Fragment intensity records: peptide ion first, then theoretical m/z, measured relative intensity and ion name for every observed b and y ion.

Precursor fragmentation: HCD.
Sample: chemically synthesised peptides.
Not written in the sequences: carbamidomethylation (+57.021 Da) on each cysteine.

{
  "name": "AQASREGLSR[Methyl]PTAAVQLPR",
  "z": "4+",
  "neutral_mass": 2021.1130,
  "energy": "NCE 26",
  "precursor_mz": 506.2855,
  "productMz": [200.103,385.256,513.314,584.667,605.357,608.346,651.033,670.357,705.876,755.410],
  "y": [7.0,2.0,3.0,9.0,1.0,100.0,11.0,1.0,8.0,2.0],
  "ion": ["b2","y3","y4","y16³⁺","y11²⁺","y17³⁺","y18³⁺","b13²⁺","b14²⁺","b15²⁺"]
}

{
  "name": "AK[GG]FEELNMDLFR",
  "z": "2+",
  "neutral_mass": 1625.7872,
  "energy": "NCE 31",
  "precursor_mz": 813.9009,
  "productMz": [175.119,314.182,322.187,435.271,461.251,519.258,550.298,590.293,681.339,719.336,778.382,795.382,832.420,908.466,1037.508,1166.551,1313.620],
  "y": [22.0,29.0,8.0,21.0,21.0,4.0,12.0,5.0,12.0,12.0,12.0,37.0,3.0,28.0,38.0,42.0,100.0],
  "ion": ["y1","b2","y2","y3","b3","y8²⁺","y4","b4","y5","b5","y11²⁺","y6","b6","y7","y8","y9","y10"]
}

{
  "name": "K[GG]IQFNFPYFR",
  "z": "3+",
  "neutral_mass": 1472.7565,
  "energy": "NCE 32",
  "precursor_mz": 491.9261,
  "productMz": [175.119,242.648,291.655,322.187,356.229,365.190,373.203,446.737,484.288,485.251,582.303,631.356,729.372,745.399,843.415,892.468,990.483],
  "y": [7.0,1.0,20.0,7.0,6.0,1.0,1.0,3.0,13.0,26.0,100.0,9.0,13.0,17.0,3.0,2.0,2.0],
  "ion": ["y1","b3²⁺","y4²⁺","y2","b2","y5²⁺","b5²⁺","b6²⁺","b3","y3","y4","b4","y5","b5","y6","b6","y7"]
}

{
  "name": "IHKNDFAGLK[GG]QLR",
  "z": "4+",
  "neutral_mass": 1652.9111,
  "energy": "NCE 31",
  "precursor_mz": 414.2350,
  "productMz": [175.119,208.634,251.150,288.203,304.661,329.703,378.195,379.245,386.245,413.714,414.756,416.262,442.225,450.275,493.288,498.767,581.322,608.315,658.399,755.383,771.484,826.421,828.505,883.442,899.542],
  "y": [35.0,2.0,29.0,55.0,14.0,6.0,7.0,2.0,16.0,3.0,8.0,100.0,11.0,5.0,4.0,15.0,8.0,11.0,20.0,3.0,16.0,4.0,9.0,17.0,3.0],
  "ion": ["y1","y3²⁺","b2","y2","b5²⁺","y4²⁺","b6²⁺","b3","y5²⁺","b7²⁺","y6²⁺","y3","b8²⁺","y7²⁺","b4","b9²⁺","y9²⁺","b5","y4","b6","y5","b7","y6","b8","y7"]
}

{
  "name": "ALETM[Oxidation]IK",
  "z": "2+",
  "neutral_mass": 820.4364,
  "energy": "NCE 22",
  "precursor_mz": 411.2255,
  "productMz": [147.113,185.128,260.197,314.171,375.707,407.232,508.280,637.323,750.407],
  "y": [2.0,30.0,1.0,2.0,12.0,2.0,18.0,100.0,5.0],
  "ion": ["y1","b2","y2","b3","y6²⁺","y3","y4","y5","y6"]
}

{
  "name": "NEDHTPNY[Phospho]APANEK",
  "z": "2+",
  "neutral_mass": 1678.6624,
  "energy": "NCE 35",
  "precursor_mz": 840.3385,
  "productMz": [147.113,244.093,276.155,390.198,461.235,496.179,526.180,558.288,597.226,629.325,808.322,1051.352,1083.451,1122.389,1184.498],
  "y": [11.0,9.0,6.0,33.0,11.0,41.0,46.0,100.0,56.0,19.0,8.0,6.0,72.0,22.0,8.0],
  "ion": ["y1","b2","y2","y3","y4","b4","b8²⁺","y5","b5","y6","b7","b8","y9","b9","y10"]
}

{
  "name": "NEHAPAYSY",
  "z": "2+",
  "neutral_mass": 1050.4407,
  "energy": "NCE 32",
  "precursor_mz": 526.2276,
  "productMz": [182.081,244.093,269.113,310.643,381.152,432.177,435.691,452.189,549.242,600.266,620.279,783.342,870.374],
  "y": [100.0,2.0,77.0,1.0,42.0,2.0,3.0,92.0,5.0,1.0,50.0,33.0,11.0],
  "ion": ["y1","b2","y2","b6²⁺","b3","y3","b8²⁺","b4","b5","y5","b6","b7","b8"]
}

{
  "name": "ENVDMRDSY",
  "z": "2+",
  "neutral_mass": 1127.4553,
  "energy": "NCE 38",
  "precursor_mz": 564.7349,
  "productMz": [182.081,244.093,269.113,540.241,671.282,786.309,885.377,999.420],
  "y": [38.0,28.0,8.0,21.0,100.0,75.0,22.0,4.0],
  "ion": ["y1","b2","y2","y4","y5","y6","y7","y8"]
}

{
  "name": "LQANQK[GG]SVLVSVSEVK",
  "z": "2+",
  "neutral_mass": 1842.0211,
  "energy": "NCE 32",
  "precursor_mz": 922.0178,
  "productMz": [147.113,242.150,246.181,313.187,375.224,427.230,462.256,555.289,561.324,648.356,747.425,797.426,801.446,860.509,959.577,983.527,1046.609,1288.747,1530.849,1601.886],
  "y": [19.0,64.0,37.0,25.0,6.0,10.0,55.0,14.0,20.0,87.0,39.0,9.0,11.0,60.0,29.0,12.0,100.0,37.0,9.0,10.0],
  "ion": ["y1","b2","y2","b3","y3","b4","y4","b5","y5","y6","y7","b6","y14²⁺","y8","y9","b8","y10","y11","y13","y14"]
}

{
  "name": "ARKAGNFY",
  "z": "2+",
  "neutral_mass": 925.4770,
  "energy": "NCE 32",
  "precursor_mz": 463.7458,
  "productMz": [182.081,228.146,242.653,299.675,329.150,356.240,373.209,427.278,484.299,598.342,699.346,745.410],
  "y": [55.0,15.0,1.2,13.7,27.5,8.8,30.0,10.0,25.0,100.0,2.5,25.0],
  "ion": ["y1","b2","b5²⁺","b6²⁺","y2","b3","b7²⁺","b4","b5","b6","y6","b7"]
}

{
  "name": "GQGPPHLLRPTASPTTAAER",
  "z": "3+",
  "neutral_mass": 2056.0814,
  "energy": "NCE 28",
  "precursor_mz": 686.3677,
  "productMz": [175.119,186.087,243.109,340.162,373.196,416.712,452.230,478.775,547.283,551.280,574.273,613.344,629.331,648.331,656.860,687.357,742.415,745.384,800.441,810.944,832.416,859.471,877.471,903.453,907.997,936.508,941.992,956.542,1004.501,1101.553],
  "y": [9.5,20.2,14.3,2.4,6.0,2.4,1.2,10.7,3.6,2.4,6.0,1.2,23.8,4.8,10.7,8.3,23.8,14.3,6.0,20.2,6.0,77.4,4.8,3.6,32.2,100.0,7.1,2.4,1.2,11.9],
  "ion": ["y1","b2","b3","b4","y7²⁺","y8²⁺","y9²⁺","b9²⁺","y5","y11²⁺","b6","b12²⁺","y12²⁺","y6","b13²⁺","b7","y14²⁺","y7","b8","y15²⁺","y8","y16²⁺","b18²⁺","y9","y17²⁺","y18²⁺","b19²⁺","b9","y10","y11"]
}

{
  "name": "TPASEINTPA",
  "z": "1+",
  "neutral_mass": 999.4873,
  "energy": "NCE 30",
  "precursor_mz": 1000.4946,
  "productMz": [187.108,199.108,270.145,288.155,357.177,486.219,599.304,644.325,713.346,814.394],
  "y": [29.0,18.0,29.0,9.0,37.0,100.0,77.0,18.0,65.0,58.0],
  "ion": ["y2","b2","b3","y3","b4","b5","b6","y6","b7","b8"]
}

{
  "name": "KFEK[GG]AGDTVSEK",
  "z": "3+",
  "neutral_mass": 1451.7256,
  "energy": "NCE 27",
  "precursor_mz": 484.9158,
  "productMz": [147.113,276.155,282.155,324.179,359.698,363.187,388.208,403.698,405.213,445.722,462.256,496.246,524.767,563.304,647.351,653.817,662.823,678.330,718.388,735.352,775.410,806.389,890.437,991.484],
  "y": [20.0,4.0,4.0,20.0,11.0,69.0,6.0,5.0,21.0,14.0,40.0,13.0,20.0,55.0,16.0,8.0,16.0,41.0,14.0,100.0,7.0,29.0,7.0,5.0],
  "ion": ["y1","y2","y5²⁺","b4²⁺","b5²⁺","y3","b6²⁺","y8²⁺","b3","b7²⁺","y4","b8²⁺","y9²⁺","y5","b4","b11²⁺","y11²⁺","y6","b5","y7","b6","y8","b7","b8"]
}